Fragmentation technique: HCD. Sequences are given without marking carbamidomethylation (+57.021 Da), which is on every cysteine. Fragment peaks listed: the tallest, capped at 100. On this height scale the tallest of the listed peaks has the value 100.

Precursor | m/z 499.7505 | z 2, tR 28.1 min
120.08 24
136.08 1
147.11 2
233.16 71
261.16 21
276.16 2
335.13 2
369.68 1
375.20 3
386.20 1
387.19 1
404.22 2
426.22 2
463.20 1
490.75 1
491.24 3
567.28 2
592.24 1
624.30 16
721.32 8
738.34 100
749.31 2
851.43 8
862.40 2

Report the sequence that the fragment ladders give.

The precursor m/z of 499.7505 at charge 2+ translates to a neutral mass of 997.486 Da.

y ladder (C-terminus first), start = water + proton (19.018):
y1 147.11: +128.09 = K
y2 276.16: +129.05 = E
y3 404.22: +128.06 = Q
y4 567.28: +163.06 = Y
y5 624.30: +57.02 = G
y6 738.34: +114.04 = N
y7 851.43: +113.09 = L/I
Delta (MH+ - last y): 147.06 = F

b ions, from the N-terminus, starting at a proton (1.007):
b2 261.16: +260.15 = possibly F + L/I
b3 375.20: +114.04 = N

The assignment is FINGYQEK, and calculation gives its mass as 997.487 Da. These steps cannot tell L from I.

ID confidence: confident
What each peak is: y1 at 147.11, y2 at 276.16, y3 at 404.22, y4 at 567.28, y5 at 624.30, y6 at 738.34, y6++ at 369.68, y7 at 851.43, y7++ at 426.22, b2 at 261.16, b3 at 375.20, y3-H2O at 386.20, y3-NH3 at 387.19, y6-NH3 at 721.32, a2 at 233.16, precursor-H2O++ at 490.75, precursor-NH3++ at 491.24, int(NGY) at 335.13, int(NGYQ) at 463.20, F immonium at 120.08, Y immonium at 136.08